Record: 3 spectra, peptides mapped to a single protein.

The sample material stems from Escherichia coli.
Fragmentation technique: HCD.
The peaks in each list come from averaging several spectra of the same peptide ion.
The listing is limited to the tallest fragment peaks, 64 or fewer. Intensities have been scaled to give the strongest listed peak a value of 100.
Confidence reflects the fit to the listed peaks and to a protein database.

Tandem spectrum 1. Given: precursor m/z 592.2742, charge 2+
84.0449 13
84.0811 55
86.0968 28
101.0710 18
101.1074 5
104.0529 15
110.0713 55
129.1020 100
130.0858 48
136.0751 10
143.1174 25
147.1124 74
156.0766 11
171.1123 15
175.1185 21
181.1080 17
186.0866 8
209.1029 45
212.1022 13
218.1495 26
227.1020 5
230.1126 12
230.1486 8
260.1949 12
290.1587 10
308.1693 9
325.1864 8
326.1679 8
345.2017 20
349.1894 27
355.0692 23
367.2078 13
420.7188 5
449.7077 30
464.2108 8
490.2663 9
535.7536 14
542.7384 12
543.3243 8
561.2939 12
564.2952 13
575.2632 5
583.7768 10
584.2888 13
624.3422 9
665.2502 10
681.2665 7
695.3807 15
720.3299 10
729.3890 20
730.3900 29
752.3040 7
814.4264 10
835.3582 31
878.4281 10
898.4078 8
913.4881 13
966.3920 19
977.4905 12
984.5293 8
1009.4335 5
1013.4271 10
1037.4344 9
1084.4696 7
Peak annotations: [(147.1124, "y1"), (218.1495, "y2"), (349.1894, "y3"), (464.2108, "y4"), (898.4078, "y7"), (449.7077, "y7++"), (1013.4271, "y8"), (1084.4696, "y9"), (542.7384, "y9++"), (171.1123, "b2"), (720.3299, "b6"), (835.3582, "b7"), (966.3920, "b8"), (1037.4344, "b9"), (129.1020, "y1-H2O"), (130.0858, "y1-NH3"), (143.1174, "a2"), (1009.4335, "a9"), (84.0811, "imm(K-NH3)"), (101.1074, "imm(K)"), (104.0529, "imm(M)"), (136.0751, "imm(Y)")]
Possible peptides:
  VADYRDN[Deamidated]MAK: near certain, 99%

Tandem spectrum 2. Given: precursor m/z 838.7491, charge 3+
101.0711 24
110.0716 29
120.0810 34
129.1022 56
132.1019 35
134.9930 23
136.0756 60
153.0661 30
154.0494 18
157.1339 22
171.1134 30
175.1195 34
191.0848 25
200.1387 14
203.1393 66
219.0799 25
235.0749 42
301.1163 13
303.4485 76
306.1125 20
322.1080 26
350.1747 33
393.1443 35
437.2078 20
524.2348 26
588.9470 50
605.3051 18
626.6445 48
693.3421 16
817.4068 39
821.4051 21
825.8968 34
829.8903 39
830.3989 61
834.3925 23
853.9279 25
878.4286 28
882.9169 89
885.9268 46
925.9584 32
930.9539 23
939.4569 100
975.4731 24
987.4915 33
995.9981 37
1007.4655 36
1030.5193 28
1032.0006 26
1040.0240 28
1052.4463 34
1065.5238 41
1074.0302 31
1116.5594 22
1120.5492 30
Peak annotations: [(132.1019, "y1"), (203.1393, "y2"), (350.1747, "y3"), (437.2078, "y4"), (524.2348, "y5"), (171.1134, "b2"), (605.3051, "b5"), (1052.4463, "b9"), (825.8968, "b14++"), (882.9169, "b15++"), (939.4569, "b16++"), (995.9981, "b17++"), (930.9539, "b16-NH3++"), (987.4915, "b17-NH3++"), (1030.5193, "b18-H2O++"), (1074.0302, "b19-H2O++"), (817.4068, "p-CH4SO+++"), (191.0848, "M[Oxidation]A-CO internal"), (200.1387, "AK internal"), (219.0799, "M[Oxidation]A internal"), (235.0749, "SM[Oxidation] internal"), (306.1125, "SM[Oxidation]A internal"), (322.1080, "SSM[Oxidation] internal"), (393.1443, "SSM[Oxidation]A internal"), (101.0711, "imm(Q)"), (136.0756, "imm(Y)")]
Possible peptides:
  VADYRDNM[Oxidation]AKQTQINLLSSM[Oxidation]AI: near certain, 99%

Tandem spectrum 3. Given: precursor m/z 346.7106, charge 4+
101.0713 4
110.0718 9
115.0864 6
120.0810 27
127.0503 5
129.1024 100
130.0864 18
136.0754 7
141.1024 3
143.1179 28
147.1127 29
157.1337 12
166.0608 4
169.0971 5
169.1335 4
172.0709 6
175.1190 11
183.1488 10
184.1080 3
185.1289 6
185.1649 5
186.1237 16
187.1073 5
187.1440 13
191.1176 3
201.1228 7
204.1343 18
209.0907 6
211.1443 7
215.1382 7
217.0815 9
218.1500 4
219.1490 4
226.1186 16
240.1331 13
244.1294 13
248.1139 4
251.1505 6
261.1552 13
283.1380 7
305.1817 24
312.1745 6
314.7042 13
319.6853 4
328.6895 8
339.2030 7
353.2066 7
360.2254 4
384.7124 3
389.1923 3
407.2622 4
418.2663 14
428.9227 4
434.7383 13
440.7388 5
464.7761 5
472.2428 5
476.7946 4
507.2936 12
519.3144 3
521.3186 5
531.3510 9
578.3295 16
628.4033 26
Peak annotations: [(147.1127, "y1"), (204.1343, "y2"), (305.1817, "y3"), (418.2663, "y4"), (531.3510, "y5"), (628.4033, "y6"), (314.7042, "y6++"), (407.2622, "y8++"), (464.7761, "y9++"), (521.3186, "y10++"), (428.9227, "y12+++"), (129.1024, "y1-H2O"), (130.0864, "y1-NH3"), (186.1237, "y2-H2O"), (201.1228, "y4-NH3++"), (187.1073, "a2"), (472.2428, "DKLD internal")]
Possible peptides:
  VDKLDGKPLLTGK: near certain, 99%

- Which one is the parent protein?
  Glutaredoxin 2 (grxB, P0AC59).

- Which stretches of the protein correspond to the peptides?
  VDKLDGKPLLTGK (69-81), VADYRDNMAK (194-203), VADYRDNMAKQTQINLLSSMAI (194-215).

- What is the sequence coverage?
  The protein has 215 residues and they cover 35 of them (16%).